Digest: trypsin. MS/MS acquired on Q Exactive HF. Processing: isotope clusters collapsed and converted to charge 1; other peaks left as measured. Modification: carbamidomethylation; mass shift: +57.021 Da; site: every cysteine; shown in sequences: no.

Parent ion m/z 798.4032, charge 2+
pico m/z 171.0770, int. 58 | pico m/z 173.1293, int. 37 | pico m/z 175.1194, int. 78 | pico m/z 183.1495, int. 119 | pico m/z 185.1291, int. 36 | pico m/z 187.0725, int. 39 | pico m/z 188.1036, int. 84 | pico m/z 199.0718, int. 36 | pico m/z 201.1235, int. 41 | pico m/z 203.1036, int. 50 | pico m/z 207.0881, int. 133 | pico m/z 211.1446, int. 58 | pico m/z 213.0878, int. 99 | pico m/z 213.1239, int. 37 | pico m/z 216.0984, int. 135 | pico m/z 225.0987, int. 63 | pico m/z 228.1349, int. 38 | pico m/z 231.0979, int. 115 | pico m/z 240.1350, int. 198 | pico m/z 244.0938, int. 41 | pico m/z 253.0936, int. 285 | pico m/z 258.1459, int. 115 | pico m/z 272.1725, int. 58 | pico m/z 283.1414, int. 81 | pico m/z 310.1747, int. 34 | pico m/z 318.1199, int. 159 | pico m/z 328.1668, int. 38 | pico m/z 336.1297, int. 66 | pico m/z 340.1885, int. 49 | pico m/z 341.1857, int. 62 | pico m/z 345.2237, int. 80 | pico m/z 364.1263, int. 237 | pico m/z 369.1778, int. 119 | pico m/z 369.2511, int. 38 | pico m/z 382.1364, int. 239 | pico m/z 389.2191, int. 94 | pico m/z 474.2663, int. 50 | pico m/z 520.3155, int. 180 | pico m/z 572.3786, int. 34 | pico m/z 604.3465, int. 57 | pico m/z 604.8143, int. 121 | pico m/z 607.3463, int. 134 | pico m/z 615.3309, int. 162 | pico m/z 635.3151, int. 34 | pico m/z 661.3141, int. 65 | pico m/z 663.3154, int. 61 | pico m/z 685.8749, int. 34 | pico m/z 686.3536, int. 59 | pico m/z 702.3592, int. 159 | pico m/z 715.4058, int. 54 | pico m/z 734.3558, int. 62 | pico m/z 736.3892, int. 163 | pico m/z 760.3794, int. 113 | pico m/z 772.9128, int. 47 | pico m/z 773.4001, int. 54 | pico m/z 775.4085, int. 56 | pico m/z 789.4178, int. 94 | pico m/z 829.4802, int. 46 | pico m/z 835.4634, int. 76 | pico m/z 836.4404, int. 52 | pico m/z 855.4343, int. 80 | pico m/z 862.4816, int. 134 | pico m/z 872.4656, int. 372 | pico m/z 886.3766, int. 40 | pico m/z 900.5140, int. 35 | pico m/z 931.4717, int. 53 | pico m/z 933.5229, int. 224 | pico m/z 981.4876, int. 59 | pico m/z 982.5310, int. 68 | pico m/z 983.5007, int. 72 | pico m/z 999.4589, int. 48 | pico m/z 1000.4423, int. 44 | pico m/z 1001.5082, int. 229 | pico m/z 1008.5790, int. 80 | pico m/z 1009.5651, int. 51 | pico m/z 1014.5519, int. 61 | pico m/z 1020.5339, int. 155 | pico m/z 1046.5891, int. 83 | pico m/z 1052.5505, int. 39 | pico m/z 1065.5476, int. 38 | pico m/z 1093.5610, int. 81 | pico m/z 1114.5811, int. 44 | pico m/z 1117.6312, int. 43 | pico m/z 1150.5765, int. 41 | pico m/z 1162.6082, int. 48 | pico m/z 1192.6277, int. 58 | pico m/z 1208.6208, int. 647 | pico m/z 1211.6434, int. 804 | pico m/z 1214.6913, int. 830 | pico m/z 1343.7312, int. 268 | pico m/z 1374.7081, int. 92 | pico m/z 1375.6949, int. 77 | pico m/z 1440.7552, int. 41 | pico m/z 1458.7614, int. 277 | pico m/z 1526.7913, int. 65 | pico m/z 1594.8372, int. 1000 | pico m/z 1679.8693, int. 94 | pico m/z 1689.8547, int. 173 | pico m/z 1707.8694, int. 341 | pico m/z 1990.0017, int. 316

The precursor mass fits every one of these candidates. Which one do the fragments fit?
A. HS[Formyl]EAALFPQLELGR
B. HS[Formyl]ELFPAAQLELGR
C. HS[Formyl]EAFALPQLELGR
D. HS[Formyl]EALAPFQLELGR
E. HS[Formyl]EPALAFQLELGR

E, sequence HS[Formyl]EPALAFQLELGR.

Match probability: 90%
Explained peaks: 175.12 [y1] | 225.10 [a2] | 253.09 [b2] | 345.22 [y3] | 364.13 [b3-H2O] | 382.14 [b3] | 389.22 [internal FQL] | 474.27 [y4] | 635.32 [a6] | 663.32 [b6] | 702.36 [b13-H2O²⁺] | 715.41 [y6] | 734.36 [b7] | 789.42 [precursor-H2O²⁺] | 862.48 [y7] | 933.52 [y8] | 1046.59 [y9] | 1117.63 [y10] | 1214.69 [y11] | 1343.73 [y12] | 1440.76 [y13-H2O] | 1458.76 [y13]